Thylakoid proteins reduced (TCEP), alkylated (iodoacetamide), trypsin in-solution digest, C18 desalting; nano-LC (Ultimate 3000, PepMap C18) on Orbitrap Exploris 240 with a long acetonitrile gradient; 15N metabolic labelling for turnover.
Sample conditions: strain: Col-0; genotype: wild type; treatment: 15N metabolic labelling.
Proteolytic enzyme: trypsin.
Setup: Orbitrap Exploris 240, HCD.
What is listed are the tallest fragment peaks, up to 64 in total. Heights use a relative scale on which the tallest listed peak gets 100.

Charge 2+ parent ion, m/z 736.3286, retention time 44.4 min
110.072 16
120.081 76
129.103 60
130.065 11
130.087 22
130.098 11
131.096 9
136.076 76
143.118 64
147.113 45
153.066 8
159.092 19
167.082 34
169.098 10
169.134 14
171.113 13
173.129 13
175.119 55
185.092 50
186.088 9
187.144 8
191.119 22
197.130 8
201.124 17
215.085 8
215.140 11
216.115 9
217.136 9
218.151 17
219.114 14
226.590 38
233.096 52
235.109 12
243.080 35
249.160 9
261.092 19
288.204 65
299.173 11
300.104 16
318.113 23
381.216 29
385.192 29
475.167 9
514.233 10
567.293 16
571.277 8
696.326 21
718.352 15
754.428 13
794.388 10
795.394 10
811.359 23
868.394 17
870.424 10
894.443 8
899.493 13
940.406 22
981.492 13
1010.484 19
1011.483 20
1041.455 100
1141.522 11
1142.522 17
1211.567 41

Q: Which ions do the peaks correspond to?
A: 147.113 = y1+, 218.151 = y2+, 381.216 = y3+, 567.293 = y4+, 811.359 = y6+, 940.406 = y7+, 1041.455 = y8+, 1211.567 = y10+, 261.092 = b2+, 318.113 = b3+, 129.103 = y1-H2O+, 130.087 = y1-NH3+, 201.124 = y2-NH3+, 243.080 = b2-H2O+, 300.104 = b3-H2O+, 514.233 = b5-H2O+, 233.096 = a2+, 143.118 = GI-CO internal, 171.113 = GI internal, 187.144 = IT-CO internal, 197.130 = IT-H2O internal, 215.140 = IT internal, 235.109 = YA internal, 475.167 = TEDE internal, 136.076 = imm(Y), 159.092 = imm(W)

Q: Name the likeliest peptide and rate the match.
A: EMGITEDEWYAK (99%)

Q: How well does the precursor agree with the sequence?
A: Theoretical m/z = 736.3241, thus error = +6.1 ppm.

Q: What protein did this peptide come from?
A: Protein PLASTID TRANSCRIPTIONALLY ACTIVE 10 (PTAC10, F4JF21), residues 127 to 138; number of other genes with the same peptide: 1.

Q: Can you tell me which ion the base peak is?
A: m/z 1041.455, ion y8+, the last 8 residues (TEDEWYAK), charge 1+.